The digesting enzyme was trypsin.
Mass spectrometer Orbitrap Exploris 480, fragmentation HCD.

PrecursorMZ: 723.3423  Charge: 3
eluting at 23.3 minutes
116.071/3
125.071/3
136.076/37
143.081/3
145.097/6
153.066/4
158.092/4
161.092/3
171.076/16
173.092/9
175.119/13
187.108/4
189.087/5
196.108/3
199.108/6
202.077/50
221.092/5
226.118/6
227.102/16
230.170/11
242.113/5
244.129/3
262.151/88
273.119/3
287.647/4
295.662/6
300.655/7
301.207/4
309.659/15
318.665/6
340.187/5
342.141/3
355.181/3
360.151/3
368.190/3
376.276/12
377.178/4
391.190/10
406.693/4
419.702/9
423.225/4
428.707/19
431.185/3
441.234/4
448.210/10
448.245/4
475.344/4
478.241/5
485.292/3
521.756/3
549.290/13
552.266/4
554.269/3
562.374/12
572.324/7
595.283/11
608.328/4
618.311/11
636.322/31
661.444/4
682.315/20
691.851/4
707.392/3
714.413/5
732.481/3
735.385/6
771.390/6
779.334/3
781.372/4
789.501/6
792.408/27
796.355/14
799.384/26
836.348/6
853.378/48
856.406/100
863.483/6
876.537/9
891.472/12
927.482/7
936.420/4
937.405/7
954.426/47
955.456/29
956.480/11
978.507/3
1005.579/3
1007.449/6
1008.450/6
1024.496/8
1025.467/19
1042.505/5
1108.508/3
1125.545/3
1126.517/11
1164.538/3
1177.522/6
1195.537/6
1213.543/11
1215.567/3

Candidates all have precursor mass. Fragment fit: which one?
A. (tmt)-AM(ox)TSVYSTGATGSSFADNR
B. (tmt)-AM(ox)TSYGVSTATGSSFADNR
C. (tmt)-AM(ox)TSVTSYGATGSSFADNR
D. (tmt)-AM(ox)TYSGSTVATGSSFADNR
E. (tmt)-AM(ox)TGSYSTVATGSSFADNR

Chosen: B ((tmt)-AM(ox)TSYGVSTATGSSFADNR). The number of matched b and y ions is 10 for A, 14 for B, 10 for C, 10 for D and 9 for E.

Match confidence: 98%
Fragment matches:
  136.076 immonium Y
  145.097 TA-CO internal
  158.092 y1-NH3
  161.092 TS-CO internal
  171.076 TS-H2O internal
  173.092 TA internal
  175.119 y1
  187.108 VS internal
  189.087 TS internal
  221.092 YG internal
  226.118 GVS-H2O internal
  230.170 intact tag
  244.129 GVS internal
  301.207 b1
  448.245 b2
  485.292 b3-CH4SO
  549.290 b3
  572.324 b4-CH4SO
  608.328 a4
  618.311 b4-H2O
  636.322 b4
  735.385 b5-CH4SO
  771.390 a5
  779.334 y7-NH3
  781.372 b5-H2O
  792.408 b6-CH4SO
  796.355 y7
  799.384 b5
  836.348 y8-NH3
  853.378 y8
  856.406 b6
  891.472 b7-CH4SO
  936.420 y9-H2O
  937.405 y9-NH3
  954.426 y9
  978.507 b8-CH4SO
  1007.449 y10-H2O
  1008.450 y10-H2O isotope
  1024.496 b8-H2O
  1025.467 y10
  1042.505 b8
  1108.508 y11-H2O
  1125.545 b9-H2O
  1126.517 y11
  1195.537 y12-H2O
  1213.543 y12